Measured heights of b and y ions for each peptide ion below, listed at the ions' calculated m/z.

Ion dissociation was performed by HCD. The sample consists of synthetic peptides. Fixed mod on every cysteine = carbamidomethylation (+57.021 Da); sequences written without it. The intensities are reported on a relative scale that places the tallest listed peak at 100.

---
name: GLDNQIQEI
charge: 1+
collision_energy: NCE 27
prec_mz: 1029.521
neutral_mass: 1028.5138
peak_list:
  389.203: 17  # y3
  400.183: 25  # b4
  528.241: 100  # b5
  641.325: 95  # b6
  769.384: 34  # b7
  898.427: 52  # b8

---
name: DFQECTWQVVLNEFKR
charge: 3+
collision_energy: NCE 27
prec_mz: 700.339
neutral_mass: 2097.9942
peak_list:
  175.119: 6  # y1
  263.103: 33  # b2
  303.214: 2  # y2
  347.188: 2  # y5^2+
  391.161: 16  # b3
  403.730: 6  # y6^2+
  450.282: 4  # y3
  453.264: 7  # y7^2+
  502.798: 6  # y8^2+
  520.204: 9  # b4
  566.827: 10  # y9^2+
  579.325: 3  # y4
  659.867: 21  # y10^2+
  680.234: 1  # b5
  693.368: 15  # y5
  710.391: 28  # y11^2+
  781.282: 1  # b6
  790.406: 64  # y12^2+
  806.452: 24  # y6
  854.927: 100  # y13^2+
  905.520: 26  # y7
  918.957: 60  # y14^2+
  1004.589: 15  # y8
  1132.647: 10  # y9
  1318.727: 4  # y10
  1419.774: 2  # y11

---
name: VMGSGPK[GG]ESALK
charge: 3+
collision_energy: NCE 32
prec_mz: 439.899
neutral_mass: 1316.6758
peak_list:
  147.113: 52  # y1
  231.116: 15  # b2
  260.197: 18  # y2
  288.138: 2  # b3
  331.234: 11  # y3
  418.266: 33  # y4
  443.753: 100  # y7^2+
  472.264: 70  # y8^2+
  515.780: 35  # y9^2+
  544.291: 18  # y10^2+
  547.309: 41  # y5
  586.292: 2  # b11^2+
  609.811: 11  # y11^2+
  789.446: 17  # y6
  886.499: 34  # y7
  943.521: 27  # y8
  1030.553: 12  # y9
  1087.574: 17  # y10

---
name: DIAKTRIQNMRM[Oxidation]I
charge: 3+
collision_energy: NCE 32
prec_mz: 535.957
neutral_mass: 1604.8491
peak_list:
  132.102: 2  # y1
  229.118: 28  # b2
  300.155: 3  # b3
  343.203: 3  # b6^2+
  539.286: 2  # y8^2+
  589.810: 29  # y9^2+
  653.858: 33  # y10^2+
  689.376: 100  # y11^2+

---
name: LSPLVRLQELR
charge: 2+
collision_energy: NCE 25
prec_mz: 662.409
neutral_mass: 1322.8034
peak_list:
  175.119: 16  # y1
  201.123: 3  # b2
  288.203: 100  # y2
  518.811: 2  # b9^2+
  562.351: 12  # y9^2+
  605.867: 1  # y10^2+
  658.388: 4  # y5
  666.430: 3  # b6
  779.514: 1  # b7
  907.572: 1  # b8
  1036.615: 64  # b9
  1149.699: 10  # b10

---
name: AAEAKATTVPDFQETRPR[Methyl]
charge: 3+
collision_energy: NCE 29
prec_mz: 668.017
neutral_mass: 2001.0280
peak_list:
  143.081: 13  # b2
  189.135: 1  # y1
  272.124: 19  # b3
  272.172: 4  # y4^2+
  286.187: 3  # y2
  343.161: 14  # b4
  471.256: 4  # b5
  474.257: 34  # y7^2+
  542.293: 11  # b6
  580.296: 20  # y9^2+
  629.831: 8  # y10^2+
  643.341: 4  # b7
  680.354: 19  # y11^2+
  730.878: 57  # y12^2+
  744.389: 3  # b8
  766.397: 100  # y13^2+
  830.444: 29  # y14^2+
  843.457: 5  # b9
  865.963: 14  # y15^2+
  930.484: 7  # y16^2+
  947.506: 2  # y7
  1055.537: 4  # b11
  1159.585: 4  # y9

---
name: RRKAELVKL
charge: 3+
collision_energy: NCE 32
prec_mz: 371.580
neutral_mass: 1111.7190
peak_list:
  132.102: 38  # y1
  157.108: 3  # b2^2+
  221.156: 2  # b3^2+
  256.674: 1  # b4^2+
  260.197: 10  # y2
  313.210: 2  # b2
  321.196: 100  # b5^2+
  377.738: 90  # b6^2+
  427.272: 73  # b7^2+
  491.319: 51  # b8^2+
  512.342: 2  # b4
  641.384: 11  # b5
  754.468: 18  # b6
  853.537: 7  # b7